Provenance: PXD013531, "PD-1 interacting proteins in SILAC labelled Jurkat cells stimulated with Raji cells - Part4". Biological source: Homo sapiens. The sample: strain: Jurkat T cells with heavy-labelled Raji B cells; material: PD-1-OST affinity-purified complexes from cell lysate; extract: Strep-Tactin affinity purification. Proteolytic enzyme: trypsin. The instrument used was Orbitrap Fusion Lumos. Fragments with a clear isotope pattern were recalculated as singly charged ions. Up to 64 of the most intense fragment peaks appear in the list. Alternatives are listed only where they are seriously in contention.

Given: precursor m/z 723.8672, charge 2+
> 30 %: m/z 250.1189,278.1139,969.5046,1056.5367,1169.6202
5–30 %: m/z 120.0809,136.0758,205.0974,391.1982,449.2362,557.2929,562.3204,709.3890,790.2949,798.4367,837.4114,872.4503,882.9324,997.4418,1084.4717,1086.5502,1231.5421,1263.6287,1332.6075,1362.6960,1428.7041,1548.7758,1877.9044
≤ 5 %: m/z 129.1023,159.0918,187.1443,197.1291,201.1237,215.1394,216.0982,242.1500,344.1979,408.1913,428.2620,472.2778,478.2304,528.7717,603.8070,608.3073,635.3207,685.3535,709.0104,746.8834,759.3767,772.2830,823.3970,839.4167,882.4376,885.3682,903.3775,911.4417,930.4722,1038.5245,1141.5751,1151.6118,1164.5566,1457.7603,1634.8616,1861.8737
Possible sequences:
* (+57.02)-GYISPYFINTSK (confidence 65%)
Peak labels:
120.0809 → Imm-F
129.1023 → y1-H2O
136.0758 → Imm-Y
201.1237 → IS internal
216.0982 → NT internal
250.1189 → a2
278.1139 → b2
391.1982 → b3
408.1913 → PYF internal
449.2362 → y4
478.2304 → b4
528.7717 → y9++
562.3204 → y5
635.3207 → PYFIN internal
709.3890 → y6
872.4503 → y7
969.5046 → y8
1038.5245 → y9-H2O
1056.5367 → y9
1151.6118 → y10-H2O
1169.6202 → y10